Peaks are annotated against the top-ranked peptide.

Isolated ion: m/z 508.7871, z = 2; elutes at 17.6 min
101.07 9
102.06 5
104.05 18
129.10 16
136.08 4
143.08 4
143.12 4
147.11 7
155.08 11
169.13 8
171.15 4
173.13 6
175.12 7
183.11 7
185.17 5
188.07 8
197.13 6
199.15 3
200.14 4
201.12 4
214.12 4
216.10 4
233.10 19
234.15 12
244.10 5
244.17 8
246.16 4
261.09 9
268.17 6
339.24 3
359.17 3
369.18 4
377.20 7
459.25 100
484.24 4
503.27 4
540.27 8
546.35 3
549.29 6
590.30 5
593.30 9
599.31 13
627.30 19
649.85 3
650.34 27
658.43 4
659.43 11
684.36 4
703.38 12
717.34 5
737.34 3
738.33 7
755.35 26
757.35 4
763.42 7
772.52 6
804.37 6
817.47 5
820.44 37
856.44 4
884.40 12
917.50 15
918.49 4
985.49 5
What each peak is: 102.06 = E immonium | 129.10 = y1-H2O | 147.11 = y1 | 169.13 = a2 | 197.13 = b2 | 234.15 = y2 | 268.17 = internal PGI | 459.25 = y9++ | 549.29 = y5 | 650.34 = y6 | 763.42 = y7 | 820.44 = y8 | 917.50 = y9
Putative IDs: {"VPGITSVESK": "99%"}
Molecular formula: C44H77N11O16 | Calculated mass: 1015.5550 Da | Cleavages seen: 7 of 9 | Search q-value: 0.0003

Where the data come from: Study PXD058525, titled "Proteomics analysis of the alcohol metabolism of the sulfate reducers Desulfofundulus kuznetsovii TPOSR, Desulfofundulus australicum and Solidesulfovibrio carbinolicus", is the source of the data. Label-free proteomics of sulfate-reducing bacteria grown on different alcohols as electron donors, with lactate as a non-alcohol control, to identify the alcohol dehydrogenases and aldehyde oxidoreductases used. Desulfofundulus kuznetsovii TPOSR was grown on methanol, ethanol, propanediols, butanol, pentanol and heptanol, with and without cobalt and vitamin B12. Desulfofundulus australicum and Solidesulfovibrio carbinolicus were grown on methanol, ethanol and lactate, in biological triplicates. Conditions of this sample: material: cells; genotype: wild type; treatment: electron donor: methanol; dose: 20 mM; medium: sulfate basal medium with cobalt and vitamin B12; time: mid-exponential phase. The digesting enzyme was trypsin. Recorded with HCD fragmentation (instrument: Orbitrap Exploris 480).